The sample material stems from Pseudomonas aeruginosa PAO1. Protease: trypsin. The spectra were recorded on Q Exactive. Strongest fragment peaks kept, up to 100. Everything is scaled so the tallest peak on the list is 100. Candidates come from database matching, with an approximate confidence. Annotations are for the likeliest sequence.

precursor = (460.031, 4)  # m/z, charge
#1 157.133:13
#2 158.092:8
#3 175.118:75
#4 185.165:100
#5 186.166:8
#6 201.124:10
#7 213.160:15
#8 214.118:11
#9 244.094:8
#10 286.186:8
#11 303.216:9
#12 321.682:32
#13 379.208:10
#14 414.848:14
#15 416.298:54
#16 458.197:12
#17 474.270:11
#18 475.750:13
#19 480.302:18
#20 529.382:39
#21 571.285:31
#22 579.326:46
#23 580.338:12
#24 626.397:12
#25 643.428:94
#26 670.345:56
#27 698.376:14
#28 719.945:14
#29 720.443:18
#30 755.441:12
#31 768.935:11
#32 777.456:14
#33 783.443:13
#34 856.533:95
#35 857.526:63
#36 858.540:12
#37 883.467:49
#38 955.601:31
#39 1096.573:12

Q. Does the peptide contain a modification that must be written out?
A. The answer is no.

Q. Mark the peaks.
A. 175.118 (y1 +R), 303.216 (y2 +K), 416.298 (y3 +I), 529.382 (y4 +L), 643.428 (y5 +N), 856.533 (y8 +GGV), 286.186 (y8³⁺), 955.601 (y9 +V), 719.945 (y13²⁺), 480.302 (y13³⁺), 777.456 (y14²⁺ +D), 213.160 (b2 +VL), 670.345 (b6), 783.443 (b7 +L), 158.092 (y1-NH3), 626.397 (y5-NH3), 768.935 (y14-NH3²⁺), 185.165 (a2), 755.441 (a7), 214.118 (int VN), 458.197 (int ADDR), 186.166 (a2 M+1), 720.443 (y13²⁺ M+1)

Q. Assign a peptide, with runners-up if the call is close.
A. VLADDRLVVGGVNLIKR [99%]